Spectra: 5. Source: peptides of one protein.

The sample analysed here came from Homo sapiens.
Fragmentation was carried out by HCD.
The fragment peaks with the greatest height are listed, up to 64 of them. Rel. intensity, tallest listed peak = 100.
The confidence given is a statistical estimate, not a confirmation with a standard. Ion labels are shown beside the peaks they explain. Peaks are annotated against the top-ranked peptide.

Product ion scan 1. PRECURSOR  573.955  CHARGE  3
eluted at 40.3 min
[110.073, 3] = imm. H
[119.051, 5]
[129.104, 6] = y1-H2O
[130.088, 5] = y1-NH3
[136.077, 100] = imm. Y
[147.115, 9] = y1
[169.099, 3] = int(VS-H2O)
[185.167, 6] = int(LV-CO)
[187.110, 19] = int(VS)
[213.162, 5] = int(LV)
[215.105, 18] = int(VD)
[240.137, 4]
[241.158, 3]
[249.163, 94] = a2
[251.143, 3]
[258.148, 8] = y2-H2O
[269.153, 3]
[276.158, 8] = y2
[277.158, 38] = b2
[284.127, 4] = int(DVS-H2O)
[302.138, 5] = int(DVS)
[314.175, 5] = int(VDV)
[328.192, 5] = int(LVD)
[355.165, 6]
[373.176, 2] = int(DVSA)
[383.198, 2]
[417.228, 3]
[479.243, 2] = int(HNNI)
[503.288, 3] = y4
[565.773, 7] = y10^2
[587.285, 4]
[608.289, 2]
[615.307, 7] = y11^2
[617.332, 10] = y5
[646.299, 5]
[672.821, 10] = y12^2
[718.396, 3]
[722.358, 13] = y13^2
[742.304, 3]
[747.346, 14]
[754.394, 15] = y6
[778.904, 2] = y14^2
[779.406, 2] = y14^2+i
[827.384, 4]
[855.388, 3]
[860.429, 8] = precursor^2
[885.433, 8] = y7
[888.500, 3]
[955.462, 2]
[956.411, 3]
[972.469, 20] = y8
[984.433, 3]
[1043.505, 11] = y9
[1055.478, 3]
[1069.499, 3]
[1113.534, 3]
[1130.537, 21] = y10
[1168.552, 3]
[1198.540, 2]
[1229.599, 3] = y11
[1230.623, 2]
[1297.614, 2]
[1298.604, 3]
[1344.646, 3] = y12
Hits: {"YLVDVSASMHNNIEK": "high"}

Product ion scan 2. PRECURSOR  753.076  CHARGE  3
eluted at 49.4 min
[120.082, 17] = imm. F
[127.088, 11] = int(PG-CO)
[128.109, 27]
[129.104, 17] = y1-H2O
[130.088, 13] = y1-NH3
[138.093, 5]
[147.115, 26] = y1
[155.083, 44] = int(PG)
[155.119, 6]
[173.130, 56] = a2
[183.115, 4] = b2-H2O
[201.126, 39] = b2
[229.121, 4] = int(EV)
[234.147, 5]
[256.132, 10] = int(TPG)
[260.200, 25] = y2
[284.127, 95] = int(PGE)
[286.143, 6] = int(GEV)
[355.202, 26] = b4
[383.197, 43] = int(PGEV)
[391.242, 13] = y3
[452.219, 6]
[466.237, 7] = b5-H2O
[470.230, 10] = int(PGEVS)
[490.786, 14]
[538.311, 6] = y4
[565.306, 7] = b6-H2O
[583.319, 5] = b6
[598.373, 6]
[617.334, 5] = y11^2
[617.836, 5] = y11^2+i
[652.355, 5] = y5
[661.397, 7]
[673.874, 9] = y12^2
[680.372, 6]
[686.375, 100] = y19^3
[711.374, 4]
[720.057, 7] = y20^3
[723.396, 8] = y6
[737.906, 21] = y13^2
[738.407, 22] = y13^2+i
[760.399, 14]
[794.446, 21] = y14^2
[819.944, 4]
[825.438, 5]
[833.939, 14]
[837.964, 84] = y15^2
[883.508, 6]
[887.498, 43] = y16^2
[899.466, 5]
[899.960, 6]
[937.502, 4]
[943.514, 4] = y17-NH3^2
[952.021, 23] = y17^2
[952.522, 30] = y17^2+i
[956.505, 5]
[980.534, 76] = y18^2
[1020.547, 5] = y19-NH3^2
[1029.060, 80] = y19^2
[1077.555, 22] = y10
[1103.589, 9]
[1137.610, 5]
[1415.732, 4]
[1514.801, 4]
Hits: {"VTPGEVSIQLRPGAEANFMLK": "high"}

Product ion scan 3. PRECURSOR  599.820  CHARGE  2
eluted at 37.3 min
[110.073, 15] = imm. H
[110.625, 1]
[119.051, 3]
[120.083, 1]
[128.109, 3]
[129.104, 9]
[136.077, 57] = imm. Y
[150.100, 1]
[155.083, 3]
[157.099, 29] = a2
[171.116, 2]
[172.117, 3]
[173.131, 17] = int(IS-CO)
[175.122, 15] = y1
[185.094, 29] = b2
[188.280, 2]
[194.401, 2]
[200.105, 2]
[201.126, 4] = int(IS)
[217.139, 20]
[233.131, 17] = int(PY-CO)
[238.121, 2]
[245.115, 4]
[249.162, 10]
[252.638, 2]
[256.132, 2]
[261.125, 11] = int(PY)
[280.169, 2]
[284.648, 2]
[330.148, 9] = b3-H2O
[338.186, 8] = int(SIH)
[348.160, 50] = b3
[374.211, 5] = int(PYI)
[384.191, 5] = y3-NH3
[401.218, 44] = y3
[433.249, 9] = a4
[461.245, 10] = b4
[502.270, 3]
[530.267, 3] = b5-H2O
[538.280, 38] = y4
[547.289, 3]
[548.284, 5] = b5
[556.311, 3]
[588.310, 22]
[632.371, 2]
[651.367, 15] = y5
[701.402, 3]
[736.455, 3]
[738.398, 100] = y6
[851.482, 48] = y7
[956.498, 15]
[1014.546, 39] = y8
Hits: {"SPYISIHPER": "high"}

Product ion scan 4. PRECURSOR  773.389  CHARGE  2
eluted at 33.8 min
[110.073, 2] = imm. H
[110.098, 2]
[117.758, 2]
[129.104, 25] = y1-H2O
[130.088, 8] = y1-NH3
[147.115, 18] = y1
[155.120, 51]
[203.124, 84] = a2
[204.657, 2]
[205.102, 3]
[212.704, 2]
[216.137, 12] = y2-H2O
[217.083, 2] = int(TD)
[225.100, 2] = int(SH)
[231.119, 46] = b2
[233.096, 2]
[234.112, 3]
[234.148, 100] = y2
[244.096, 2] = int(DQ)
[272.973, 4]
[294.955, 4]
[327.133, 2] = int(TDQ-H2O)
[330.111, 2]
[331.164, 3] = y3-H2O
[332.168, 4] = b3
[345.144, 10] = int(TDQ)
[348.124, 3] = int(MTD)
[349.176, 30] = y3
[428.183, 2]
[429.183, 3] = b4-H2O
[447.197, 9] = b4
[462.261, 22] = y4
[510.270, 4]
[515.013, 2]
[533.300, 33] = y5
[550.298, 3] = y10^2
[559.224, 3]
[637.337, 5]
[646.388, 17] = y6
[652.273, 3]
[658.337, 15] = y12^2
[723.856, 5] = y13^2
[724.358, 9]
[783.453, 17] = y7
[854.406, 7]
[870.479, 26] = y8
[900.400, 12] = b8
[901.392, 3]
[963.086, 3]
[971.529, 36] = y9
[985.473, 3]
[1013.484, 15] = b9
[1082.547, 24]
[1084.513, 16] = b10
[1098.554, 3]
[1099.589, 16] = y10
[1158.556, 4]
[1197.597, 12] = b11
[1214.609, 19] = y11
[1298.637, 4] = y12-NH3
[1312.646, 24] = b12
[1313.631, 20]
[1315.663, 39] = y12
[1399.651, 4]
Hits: {"VMTDQTSHLALDSK": "high"}

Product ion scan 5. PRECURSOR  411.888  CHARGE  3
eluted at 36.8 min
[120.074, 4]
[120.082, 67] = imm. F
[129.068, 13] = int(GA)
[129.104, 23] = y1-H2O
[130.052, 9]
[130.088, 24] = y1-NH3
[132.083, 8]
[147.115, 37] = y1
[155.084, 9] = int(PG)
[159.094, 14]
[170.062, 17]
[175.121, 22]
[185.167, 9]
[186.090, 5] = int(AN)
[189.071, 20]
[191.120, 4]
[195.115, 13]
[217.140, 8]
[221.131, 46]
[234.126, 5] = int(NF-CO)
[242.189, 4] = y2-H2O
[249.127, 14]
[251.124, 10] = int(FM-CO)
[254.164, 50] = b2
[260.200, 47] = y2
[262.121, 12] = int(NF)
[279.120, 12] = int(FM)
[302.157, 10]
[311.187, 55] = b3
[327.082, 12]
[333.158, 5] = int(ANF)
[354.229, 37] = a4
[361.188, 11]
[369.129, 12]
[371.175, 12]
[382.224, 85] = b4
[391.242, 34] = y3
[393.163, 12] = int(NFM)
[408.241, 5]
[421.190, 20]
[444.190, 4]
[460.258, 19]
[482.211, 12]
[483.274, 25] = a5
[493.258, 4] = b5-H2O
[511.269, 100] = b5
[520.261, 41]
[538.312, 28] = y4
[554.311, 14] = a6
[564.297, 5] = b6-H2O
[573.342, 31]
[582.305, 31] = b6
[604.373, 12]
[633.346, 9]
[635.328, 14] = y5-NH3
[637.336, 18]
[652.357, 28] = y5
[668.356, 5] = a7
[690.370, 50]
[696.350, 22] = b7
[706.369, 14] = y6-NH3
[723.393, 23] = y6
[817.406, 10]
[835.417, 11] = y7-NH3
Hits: {"RPGAEANFMLK": "high"}

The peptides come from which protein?
Integrin beta-8 (ITGB8, P26012).

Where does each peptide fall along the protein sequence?
VTPGEVSIQLRPGAEANFMLK (118-138), RPGAEANFMLK (128-138), YLVDVSASMHNNIEK (151-165), SPYISIHPER (197-206), VMTDQTSHLALDSK (282-295).

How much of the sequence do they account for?
Residues covered: 60; residues in the protein: 769; coverage: 8%.